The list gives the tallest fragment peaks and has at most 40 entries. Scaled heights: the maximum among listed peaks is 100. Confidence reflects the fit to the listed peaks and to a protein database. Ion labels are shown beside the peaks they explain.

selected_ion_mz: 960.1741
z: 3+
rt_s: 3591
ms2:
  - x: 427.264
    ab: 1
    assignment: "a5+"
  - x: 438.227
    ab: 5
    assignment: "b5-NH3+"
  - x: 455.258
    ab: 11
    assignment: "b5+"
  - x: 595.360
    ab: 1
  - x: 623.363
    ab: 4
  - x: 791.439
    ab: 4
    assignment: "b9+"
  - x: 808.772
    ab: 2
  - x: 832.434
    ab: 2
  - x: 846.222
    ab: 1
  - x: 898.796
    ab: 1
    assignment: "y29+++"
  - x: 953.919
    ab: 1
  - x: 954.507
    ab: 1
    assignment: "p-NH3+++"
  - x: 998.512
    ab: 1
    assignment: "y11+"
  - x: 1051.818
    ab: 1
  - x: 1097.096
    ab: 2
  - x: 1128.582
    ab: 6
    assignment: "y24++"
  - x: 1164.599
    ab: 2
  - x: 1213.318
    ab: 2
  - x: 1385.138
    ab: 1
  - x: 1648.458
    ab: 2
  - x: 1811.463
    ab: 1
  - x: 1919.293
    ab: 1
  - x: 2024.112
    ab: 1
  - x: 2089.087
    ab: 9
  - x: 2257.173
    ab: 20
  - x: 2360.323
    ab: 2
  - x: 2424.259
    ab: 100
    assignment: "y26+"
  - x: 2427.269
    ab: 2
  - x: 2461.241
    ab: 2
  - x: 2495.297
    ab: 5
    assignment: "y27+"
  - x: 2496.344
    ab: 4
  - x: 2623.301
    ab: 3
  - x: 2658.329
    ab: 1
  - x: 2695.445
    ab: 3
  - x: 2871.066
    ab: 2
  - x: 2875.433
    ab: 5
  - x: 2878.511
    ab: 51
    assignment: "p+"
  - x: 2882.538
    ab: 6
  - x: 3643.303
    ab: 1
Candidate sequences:
  ALAQAPAPAPGPAQGPLPM(+15.99)KSPAPGNVAASK (prob. 0.60)
Measured neutral mass: 2877.500 Da

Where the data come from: Taxonomy: Homo sapiens. The study examines protein persulfidation and total proteome changes in esophageal epithelium across healthy squamous, reflux-exposed (GERD) and metaplastic (Barrett's esophagus) tissue from patients. Experimental models altering hydrogen sulfide levels are also used. Recorded for this sample: material: esophageal biopsy. The protease used was trypsin. Instrument: timsTOF Pro 2.